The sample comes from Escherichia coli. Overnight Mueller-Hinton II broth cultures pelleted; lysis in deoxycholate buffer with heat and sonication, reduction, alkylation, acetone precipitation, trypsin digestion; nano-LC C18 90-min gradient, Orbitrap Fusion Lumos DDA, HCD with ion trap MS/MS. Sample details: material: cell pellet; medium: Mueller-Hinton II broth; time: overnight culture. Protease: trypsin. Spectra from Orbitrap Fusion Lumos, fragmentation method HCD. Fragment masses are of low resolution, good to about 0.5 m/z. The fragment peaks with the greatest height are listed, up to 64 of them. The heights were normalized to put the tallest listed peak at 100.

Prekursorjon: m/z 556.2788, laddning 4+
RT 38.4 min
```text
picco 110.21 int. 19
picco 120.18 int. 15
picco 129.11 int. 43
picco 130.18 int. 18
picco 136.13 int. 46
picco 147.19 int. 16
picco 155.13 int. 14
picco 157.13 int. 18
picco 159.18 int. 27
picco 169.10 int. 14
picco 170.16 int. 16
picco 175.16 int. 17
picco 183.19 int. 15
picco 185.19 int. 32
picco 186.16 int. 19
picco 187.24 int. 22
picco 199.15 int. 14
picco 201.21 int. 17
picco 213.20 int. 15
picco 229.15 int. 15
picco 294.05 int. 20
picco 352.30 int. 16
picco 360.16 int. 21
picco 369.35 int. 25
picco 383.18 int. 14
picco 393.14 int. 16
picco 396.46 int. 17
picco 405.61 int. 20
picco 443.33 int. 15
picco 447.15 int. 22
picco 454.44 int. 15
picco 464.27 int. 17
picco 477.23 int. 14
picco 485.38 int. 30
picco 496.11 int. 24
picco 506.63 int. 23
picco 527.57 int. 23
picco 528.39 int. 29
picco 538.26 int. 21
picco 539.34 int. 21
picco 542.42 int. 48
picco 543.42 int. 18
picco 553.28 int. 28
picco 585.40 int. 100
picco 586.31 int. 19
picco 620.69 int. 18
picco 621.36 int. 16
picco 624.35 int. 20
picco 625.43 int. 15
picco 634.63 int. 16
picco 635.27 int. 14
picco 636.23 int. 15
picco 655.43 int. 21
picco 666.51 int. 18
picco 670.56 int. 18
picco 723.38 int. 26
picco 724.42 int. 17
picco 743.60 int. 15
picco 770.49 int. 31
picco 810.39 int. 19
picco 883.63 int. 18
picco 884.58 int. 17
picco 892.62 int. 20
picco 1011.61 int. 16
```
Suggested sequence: HYDHAVSPM(ox)DVALDIGPGLAK, probability 0.99
Mass error: +1.1 ppm
Intensity explained: 32%
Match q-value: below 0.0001
Organism: Escherichia coli
Precursor neutral mass: 2221.086 Da
Ions assigned: 542.42 y6 | 136.13 imm Y | 129.11 y1-H2O | 770.49 y8 | 485.38 y5 | 553.28 b4 | 723.38 b6 | 527.57 y11++ | 655.43 y7 | 624.35 b5 | 810.39 b7 | 670.56 b12++ | 543.42 y6 isotope | 883.63 y9 | 201.21 y2-NH3 | 147.19 y1 | 454.44 b8++